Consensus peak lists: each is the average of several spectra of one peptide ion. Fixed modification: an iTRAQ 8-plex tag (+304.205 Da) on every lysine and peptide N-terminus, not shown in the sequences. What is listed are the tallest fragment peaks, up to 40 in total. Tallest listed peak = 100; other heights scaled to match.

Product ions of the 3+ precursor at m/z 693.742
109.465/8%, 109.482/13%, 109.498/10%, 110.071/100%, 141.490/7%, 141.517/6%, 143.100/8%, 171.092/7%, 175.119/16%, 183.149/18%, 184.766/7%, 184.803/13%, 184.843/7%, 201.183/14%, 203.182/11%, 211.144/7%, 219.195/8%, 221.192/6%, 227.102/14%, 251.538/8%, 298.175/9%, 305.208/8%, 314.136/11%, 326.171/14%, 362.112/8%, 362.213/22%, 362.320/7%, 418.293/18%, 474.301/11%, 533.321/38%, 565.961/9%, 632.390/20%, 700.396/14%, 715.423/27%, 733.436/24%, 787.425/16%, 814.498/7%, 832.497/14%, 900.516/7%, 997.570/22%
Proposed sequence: LDVTVLHPLSPEVISR (secure)
Modified residues: only the fixed ones
Calculated monoisotopic mass: 2078.2042 Da
Explained intensity: 70%
Annotation: 110.07 = H immonium | 175.12 = y1 | 183.15 = int. PL-CO | 211.14 = int. PL | 227.10 = int. PE | 298.18 = int. PLS | 305.21 = intact tag | 314.14 = int. SPE | 326.17 = int. PEV | 418.29 = b1 | 474.30 = y4 | 533.32 = b2 | 632.39 = b3 | 700.40 = y6 | 715.42 = b4-H2O | 733.44 = b4 | 787.43 = y7 | 814.50 = b5-H2O | 832.50 = b5 | 900.52 = y8 | 997.57 = y9

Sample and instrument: The specimen is from Arabidopsis thaliana. Fragmentation was done with HCD.